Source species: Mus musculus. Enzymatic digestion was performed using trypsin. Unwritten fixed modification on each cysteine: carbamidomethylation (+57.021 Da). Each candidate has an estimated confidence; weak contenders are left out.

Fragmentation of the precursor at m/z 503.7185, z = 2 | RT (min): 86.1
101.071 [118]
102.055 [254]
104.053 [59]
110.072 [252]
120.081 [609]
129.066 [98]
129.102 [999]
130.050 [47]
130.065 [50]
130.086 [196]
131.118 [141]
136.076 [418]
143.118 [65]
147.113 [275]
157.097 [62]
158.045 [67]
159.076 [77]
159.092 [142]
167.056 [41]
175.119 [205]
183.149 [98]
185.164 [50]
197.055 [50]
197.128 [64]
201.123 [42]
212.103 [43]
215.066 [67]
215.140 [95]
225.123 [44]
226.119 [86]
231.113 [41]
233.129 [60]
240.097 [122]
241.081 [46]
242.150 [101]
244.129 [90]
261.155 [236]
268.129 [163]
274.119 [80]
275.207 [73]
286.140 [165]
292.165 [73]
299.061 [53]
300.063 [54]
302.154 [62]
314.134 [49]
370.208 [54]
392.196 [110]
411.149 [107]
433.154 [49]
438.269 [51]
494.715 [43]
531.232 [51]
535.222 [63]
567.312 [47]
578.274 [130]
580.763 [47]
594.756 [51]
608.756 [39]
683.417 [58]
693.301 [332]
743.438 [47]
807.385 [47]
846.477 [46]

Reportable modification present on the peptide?
Yes, the following: formylation on the N-terminus.

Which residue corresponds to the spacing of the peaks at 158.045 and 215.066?
Taking the difference yields 57.021, in agreement with glycine (G), residue mass 57.021.

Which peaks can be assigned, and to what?
147.113 = y1+ +K | 261.155 = y2+ +N | 392.196 = y3+ +M | 578.274 = y4+ +W | 693.301 = y5+ +D | 158.045 = b1+ +[Formyl]-E | 215.066 = b2+ +G | 314.134 = b3+ +V | 129.102 = y1-H2O+ | 130.086 = y1-NH3+ | 244.129 = y2-NH3+ | 197.055 = b2-H2O+ | 411.149 = b4-H2O+ | 130.050 = a1+ | 286.140 = a3+ | 494.715 = parent-H2O++ | 433.154 = internal DWM | 102.055 = imm. E | 104.053 = imm. M | 159.092 = imm. W

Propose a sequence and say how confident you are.
* [Formyl]-EGVDWMNK, 85%
* none of these, 15%

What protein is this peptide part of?
NADH dehydrogenase [ubiquinone] flavoprotein 1, mitochondrial (Ndufv1, Q91YT0), residues 387 to 394.

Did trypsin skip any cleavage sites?
No missed sites.